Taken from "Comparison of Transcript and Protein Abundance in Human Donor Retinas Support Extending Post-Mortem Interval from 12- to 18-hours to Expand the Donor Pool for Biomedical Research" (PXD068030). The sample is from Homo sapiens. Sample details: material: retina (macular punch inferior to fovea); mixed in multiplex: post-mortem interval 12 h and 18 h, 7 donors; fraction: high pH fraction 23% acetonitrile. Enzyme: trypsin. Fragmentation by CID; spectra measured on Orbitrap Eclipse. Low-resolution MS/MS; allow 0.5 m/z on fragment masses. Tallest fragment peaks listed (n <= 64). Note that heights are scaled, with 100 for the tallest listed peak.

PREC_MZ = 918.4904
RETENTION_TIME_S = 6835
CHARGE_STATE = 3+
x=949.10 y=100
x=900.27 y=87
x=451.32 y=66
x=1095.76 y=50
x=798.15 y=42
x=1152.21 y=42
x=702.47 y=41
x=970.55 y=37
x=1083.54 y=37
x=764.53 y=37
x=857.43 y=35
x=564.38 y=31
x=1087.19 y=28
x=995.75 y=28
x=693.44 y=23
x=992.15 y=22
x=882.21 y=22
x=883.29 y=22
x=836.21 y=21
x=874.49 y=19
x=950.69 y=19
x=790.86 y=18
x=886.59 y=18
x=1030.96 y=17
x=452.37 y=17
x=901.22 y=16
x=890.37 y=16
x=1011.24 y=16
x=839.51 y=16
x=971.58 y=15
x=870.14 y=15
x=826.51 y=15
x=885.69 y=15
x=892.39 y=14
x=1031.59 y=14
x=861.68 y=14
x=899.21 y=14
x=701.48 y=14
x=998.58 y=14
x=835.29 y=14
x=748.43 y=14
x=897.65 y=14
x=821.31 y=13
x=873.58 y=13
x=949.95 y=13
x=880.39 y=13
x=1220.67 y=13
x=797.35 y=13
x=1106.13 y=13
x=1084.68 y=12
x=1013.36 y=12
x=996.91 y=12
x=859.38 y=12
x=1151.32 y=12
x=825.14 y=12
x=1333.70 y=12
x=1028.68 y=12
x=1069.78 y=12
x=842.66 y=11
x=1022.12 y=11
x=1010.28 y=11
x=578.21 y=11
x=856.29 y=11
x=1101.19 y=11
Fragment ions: y1 (451.32), y1+i (452.37), y2 (564.38), y3 (693.44), y4 (764.53), y12(2+) (836.21), b8 (857.43), y13(2+) (892.39), y14(2+) (949.10), b9 (970.55), b9+i (971.58), b18(2+) (995.75), y6 (998.58), b19-18(2+) (1022.12), b19(2+) (1030.96), b10 (1083.54), b10+i (1084.68), b20(2+) (1095.76), b21(2+) (1152.21)
Candidate: EPGLFDVVIINDSLDQAYAELK(tmtpro) (confidence 90%)
Calculated monoisotopic mass: 2752.4496 Da
Mass error: -0.1 ppm
Bond coverage: 8 of 21
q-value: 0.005
Precursor neutral mass: 2752.449 Da
Residues whose order the peaks leave open: E1-V8, N11-Q16, A17-Y18